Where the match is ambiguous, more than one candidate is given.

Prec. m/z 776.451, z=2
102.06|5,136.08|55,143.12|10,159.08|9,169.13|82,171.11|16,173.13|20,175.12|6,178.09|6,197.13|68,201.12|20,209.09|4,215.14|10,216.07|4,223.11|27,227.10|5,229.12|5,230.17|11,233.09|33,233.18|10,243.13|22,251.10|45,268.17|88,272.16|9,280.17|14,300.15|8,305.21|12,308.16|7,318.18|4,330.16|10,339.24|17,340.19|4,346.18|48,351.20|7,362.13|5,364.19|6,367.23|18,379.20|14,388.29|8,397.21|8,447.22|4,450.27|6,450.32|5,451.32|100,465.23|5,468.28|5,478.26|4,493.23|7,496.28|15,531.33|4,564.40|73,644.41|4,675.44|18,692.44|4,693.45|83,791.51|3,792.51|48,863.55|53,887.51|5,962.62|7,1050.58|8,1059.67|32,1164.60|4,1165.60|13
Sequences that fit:
1. YSLEPVAVELK(+304.21) [99%]
Modifications: a TMTpro tag on K11
Monoisotopic mass: 1550.8881 Da
Explained intensity: 84%
Protein match: Phosphoglycerate kinase 1 (PGK1, P00558)
Taxon: Homo sapiens
Residues the ladder does not order: Y1-S2
Marked peaks:
451.32 y1
268.17 int. PVA
693.45 y3
169.13 int. PV-CO
564.40 y2
197.13 int. PV
136.08 Y immonium
863.55 y5
346.18 b3-H2O
792.51 y4
251.10 b2
233.09 b2-H2O
1059.67 y7
223.11 a2
243.13 int. LE
201.12 int. SL
173.13 int. SL-CO
675.44 y3-H2O
367.23 int. PVAV
171.11 int. VA
496.28 int. PVAVE
305.21 cleaved tag
143.12 int. VA-CO
330.16 int. SLE
215.14 int. LE-CO
300.15 int. AVE
397.21 int. EPVA
962.62 y6
493.23 b4
364.19 b3
227.10 int. EP
229.12 int. VE
102.06 E immonium
465.23 a4
209.09 int. EP-H2O
340.19 int. LEP

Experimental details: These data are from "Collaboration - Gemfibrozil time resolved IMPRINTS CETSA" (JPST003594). The sample under study is from Homo sapiens. Recorded for this sample: strain: PC3; fraction: 5. Proteins were cut into peptides with trypsin. MS/MS on Q Exactive, fragmentation by HCD.